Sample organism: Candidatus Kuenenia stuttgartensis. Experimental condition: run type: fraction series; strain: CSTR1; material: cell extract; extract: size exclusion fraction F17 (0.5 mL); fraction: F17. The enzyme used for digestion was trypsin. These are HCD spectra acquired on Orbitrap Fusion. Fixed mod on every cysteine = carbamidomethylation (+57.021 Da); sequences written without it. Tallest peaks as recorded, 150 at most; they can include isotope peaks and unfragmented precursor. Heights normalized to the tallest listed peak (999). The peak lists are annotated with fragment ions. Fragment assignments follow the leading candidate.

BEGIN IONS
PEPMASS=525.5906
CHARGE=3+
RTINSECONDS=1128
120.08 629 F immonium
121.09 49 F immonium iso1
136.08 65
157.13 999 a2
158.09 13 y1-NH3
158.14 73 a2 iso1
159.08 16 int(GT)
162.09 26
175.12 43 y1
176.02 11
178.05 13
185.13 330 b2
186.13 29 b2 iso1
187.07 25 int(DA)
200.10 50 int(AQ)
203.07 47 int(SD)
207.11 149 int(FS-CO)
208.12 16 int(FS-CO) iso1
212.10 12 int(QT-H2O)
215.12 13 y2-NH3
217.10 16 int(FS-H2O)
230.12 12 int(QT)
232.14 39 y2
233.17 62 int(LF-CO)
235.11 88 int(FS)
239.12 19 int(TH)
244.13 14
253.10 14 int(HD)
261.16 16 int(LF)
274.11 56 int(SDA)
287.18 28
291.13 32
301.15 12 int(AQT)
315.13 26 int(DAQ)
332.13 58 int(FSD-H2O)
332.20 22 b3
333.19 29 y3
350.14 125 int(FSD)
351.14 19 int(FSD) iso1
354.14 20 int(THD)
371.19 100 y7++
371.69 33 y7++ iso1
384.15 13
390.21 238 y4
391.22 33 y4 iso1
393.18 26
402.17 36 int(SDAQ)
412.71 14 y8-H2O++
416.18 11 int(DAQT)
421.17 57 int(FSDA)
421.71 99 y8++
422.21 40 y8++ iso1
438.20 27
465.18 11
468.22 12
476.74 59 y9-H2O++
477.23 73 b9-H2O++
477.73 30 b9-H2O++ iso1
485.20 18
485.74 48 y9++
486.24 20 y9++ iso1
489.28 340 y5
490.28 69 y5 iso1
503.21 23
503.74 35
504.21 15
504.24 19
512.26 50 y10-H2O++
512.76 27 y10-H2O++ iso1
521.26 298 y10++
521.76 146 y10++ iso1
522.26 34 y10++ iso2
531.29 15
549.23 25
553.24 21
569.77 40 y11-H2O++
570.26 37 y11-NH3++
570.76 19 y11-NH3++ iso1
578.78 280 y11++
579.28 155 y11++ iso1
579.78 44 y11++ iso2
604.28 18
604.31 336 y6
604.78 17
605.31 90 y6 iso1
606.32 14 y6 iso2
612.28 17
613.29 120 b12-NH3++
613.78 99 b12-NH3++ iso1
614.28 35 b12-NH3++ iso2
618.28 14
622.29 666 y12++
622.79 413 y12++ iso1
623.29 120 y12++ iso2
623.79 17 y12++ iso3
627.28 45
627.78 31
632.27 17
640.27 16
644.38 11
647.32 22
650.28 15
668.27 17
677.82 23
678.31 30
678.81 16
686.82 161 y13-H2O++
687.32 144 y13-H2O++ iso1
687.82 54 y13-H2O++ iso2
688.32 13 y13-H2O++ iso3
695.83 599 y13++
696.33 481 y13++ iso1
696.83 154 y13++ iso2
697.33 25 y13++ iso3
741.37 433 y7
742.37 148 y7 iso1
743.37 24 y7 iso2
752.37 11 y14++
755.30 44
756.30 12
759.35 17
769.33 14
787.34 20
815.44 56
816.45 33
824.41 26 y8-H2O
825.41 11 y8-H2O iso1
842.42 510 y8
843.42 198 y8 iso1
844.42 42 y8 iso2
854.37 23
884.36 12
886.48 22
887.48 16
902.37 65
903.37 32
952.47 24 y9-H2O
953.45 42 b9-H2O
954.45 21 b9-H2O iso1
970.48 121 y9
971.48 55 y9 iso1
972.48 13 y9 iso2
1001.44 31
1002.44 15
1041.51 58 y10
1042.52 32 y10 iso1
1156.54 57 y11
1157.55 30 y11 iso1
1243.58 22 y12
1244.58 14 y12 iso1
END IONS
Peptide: ALFSDAQTHDVGTGR
Confidence: 0.99
Mods: none
Calculated monoisotopic mass: 1573.7485 Da
Error: +0.9 ppm
Intensity explained: 90%
Backbone bonds with an ion: 14 of 14
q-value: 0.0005
Neutral mass: 1573.750 Da
Order not shown by the fragments: none